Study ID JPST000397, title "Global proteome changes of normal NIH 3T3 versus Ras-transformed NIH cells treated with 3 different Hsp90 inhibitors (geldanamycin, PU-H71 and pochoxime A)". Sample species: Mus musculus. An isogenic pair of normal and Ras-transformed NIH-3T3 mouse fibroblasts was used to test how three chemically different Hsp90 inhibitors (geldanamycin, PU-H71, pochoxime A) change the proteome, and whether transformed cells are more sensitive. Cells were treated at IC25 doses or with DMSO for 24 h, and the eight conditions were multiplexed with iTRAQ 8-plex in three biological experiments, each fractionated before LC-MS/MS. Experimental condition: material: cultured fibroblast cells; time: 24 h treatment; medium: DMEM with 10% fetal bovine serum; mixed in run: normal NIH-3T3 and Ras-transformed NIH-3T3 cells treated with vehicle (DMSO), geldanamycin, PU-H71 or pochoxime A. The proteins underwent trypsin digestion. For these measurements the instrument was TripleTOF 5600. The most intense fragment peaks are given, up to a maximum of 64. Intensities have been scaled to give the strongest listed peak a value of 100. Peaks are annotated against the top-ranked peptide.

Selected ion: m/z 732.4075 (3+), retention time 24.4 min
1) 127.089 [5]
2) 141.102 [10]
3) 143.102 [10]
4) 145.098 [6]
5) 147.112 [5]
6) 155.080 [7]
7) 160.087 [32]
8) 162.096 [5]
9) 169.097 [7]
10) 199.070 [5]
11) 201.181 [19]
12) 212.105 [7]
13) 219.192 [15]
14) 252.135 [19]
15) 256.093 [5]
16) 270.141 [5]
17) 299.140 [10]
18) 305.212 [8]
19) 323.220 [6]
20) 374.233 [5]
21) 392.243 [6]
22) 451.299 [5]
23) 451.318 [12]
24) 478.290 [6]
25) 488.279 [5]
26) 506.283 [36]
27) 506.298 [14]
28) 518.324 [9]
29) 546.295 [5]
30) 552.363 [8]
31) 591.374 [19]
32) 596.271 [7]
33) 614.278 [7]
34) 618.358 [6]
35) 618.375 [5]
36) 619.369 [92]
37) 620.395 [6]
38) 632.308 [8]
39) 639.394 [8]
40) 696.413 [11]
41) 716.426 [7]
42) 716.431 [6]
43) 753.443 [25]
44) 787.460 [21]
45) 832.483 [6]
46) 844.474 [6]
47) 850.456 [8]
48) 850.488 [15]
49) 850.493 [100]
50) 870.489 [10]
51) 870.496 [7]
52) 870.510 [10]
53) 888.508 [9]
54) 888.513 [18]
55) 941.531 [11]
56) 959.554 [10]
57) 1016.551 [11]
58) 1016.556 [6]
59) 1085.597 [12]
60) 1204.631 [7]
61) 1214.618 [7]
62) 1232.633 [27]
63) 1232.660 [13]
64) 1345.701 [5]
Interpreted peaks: y1 (451.318); y2 (552.363); y3 (639.394); y4 (696.413); y5 (753.443); y6 (850.493); b1 (392.243); b2 (506.283); b3 (619.369); b4 (716.426); b5 (787.460); b6 (888.508); b7 (959.554); b8 (1016.556); b10 (1232.633); b11 (1345.701); y6-H2O (832.483); b2-H2O (488.279); b6-H2O (870.496); b7-H2O (941.531); b9-H2O (1085.597); b10-H2O (1214.618); a2 (478.290); a3 (591.374); int. PA-CO (141.102); int. PG (155.080); int. PA (169.097); int. PAT-H2O (252.135); int. PAT (270.141); cleaved tag (305.212)
Sequence: [+304.2054]-SNLPATAGSEIPGGSTK[+304.2054]
Match probability: 99%
Monoisotopic mass: 2194.2055 Da | Intensity explained: 62% | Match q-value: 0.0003 | Order not shown by the fragments: S9-E10